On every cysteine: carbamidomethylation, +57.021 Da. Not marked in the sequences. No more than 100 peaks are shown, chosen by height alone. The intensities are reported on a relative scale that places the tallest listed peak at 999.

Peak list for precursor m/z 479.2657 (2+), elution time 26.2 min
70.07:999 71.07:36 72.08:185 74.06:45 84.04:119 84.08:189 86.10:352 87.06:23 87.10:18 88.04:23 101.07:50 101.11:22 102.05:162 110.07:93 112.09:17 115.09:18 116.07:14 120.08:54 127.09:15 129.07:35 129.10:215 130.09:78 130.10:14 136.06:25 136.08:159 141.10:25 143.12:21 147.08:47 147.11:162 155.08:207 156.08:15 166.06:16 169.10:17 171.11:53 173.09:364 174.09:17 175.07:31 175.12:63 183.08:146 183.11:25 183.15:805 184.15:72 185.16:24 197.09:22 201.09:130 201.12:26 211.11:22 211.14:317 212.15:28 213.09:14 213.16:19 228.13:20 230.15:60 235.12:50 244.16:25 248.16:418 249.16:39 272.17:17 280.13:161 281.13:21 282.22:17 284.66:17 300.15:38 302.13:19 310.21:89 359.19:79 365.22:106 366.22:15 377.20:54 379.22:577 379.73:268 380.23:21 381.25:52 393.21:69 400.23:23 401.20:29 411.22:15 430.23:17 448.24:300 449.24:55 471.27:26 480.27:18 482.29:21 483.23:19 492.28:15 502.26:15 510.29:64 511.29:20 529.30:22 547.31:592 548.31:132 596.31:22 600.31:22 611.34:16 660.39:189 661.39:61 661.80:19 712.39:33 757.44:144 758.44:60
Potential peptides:
1. EAPIVAETK	0.99
PTMs: none
Precursor error: -1.1 ppm
Matched intensity: 85%
Protein: Kinectin 1 (KTN1, A0A671USX8)
Position in protein: 249-257
Taxon: Sparus aurata
Order taken from the database: E1-A2
Explained peaks: 147.11: y1 | 248.16: y2 | 377.20: y3 | 448.24: y4 | 547.31: y5 | 660.39: y6 | 757.44: y7 | 379.22: y7++ | 201.09: b2 | 411.22: b4 | 510.29: b5 | 129.10: y1-H2O | 130.09: y1-NH3 | 230.15: y2-H2O | 359.19: y3-H2O | 430.23: y4-H2O | 529.30: y5-H2O | 183.08: b2-H2O | 280.13: b3-H2O | 393.21: b4-H2O | 492.28: b5-H2O | 102.05: a1 | 173.09: a2 | 482.29: a5 | 141.10: int AP-CO | 143.12: int VA-CO | 169.10: int AP | 171.11: int VA | 183.15: int PI-CO | 185.16: int IV-CO | 211.14: int PI | 213.16: int IV | 300.15: int VAE | 302.13: int AET | 310.21: int PIV | 381.25: int APIV | 401.20: int VAET | 611.34: int PIVAET | 70.07: Imm-P | 72.08: Imm-V | 74.06: Imm-T | 84.04: Imm-E-H2O | 84.08: Imm-K-NH3 | 86.10: Imm-L/I | 101.11: Imm-K | 71.07: Imm-P M+1 | 87.10: Imm-L/I M+1 | 174.09: a2 M+1 | 184.15: int PI-CO M+1 | 212.15: int PI M+1 | 249.16: y2 M+1 | 281.13: b3-H2O M+1 | 379.73: y7++ M+1 | 380.23: y7++ M+2 | 449.24: y4 M+1 | 511.29: b5 M+1 | 548.31: y5 M+1 | 661.39: y6 M+1 | 758.44: y7 M+1

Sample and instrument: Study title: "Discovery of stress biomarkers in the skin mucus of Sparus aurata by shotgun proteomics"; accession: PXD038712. Sample species: Sparus aurata. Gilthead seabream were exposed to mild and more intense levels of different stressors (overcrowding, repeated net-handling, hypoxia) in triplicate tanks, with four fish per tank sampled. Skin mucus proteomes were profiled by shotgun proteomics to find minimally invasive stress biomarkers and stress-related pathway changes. Sample conditions: material: skin mucus; treatment: hypoxia. The sample was digested using trypsin. MS used: Q Exactive.